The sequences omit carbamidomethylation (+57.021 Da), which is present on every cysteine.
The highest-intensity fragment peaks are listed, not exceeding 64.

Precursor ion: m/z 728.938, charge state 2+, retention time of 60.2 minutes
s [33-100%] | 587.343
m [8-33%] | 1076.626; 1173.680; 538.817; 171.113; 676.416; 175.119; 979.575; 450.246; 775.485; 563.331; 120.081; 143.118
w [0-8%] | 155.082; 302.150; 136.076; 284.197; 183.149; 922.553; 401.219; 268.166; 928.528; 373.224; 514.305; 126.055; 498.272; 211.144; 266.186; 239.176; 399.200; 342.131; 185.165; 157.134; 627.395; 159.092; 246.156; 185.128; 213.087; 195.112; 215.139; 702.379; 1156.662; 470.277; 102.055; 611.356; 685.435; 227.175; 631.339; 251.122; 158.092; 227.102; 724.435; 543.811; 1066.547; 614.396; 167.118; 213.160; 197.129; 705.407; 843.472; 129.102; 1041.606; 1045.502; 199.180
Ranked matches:
* GLLPPGFVLLGFAR 99%
Elemental formula: C72H113N17O15
Monoisotopic mass: 1455.8602 Da
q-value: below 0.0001
Protein's organism: Frankia alni
Interpreted peaks:
120.081 imm F
143.118 a(2)
155.082 internal PG
158.092 y(1)-NH3
167.118 internal PP-CO
171.113 b(2)
175.119 y(1)
183.149 internal LP-CO
185.165 internal VL-CO
195.112 internal PP
199.180 internal LL-CO
211.144 internal LP
213.160 internal VL
227.175 internal LL
246.156 y(2)
266.186 b(3)-H2O
284.197 b(3)
302.150 internal PGF
399.200 internal PPGF
401.219 internal PGFV
450.246 y(4)
498.272 internal PPGFV
514.305 internal PGFVL
538.817 y(10)²⁺
563.331 y(5)
587.343 y(11)²⁺
611.356 internal PPGFVL
676.416 y(6)
775.485 y(7)
922.553 y(8)
979.575 y(9)
1076.626 y(10)
1156.662 y(11)-NH3
1173.680 y(11)

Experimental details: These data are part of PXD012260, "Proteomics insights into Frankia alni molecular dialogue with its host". The analysed material came from Frankia alni ACN14a. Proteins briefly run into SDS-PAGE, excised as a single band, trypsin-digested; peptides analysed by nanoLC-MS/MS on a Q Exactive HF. Sample conditions: strain: ACN14a. Digestion of the proteins employed trypsin.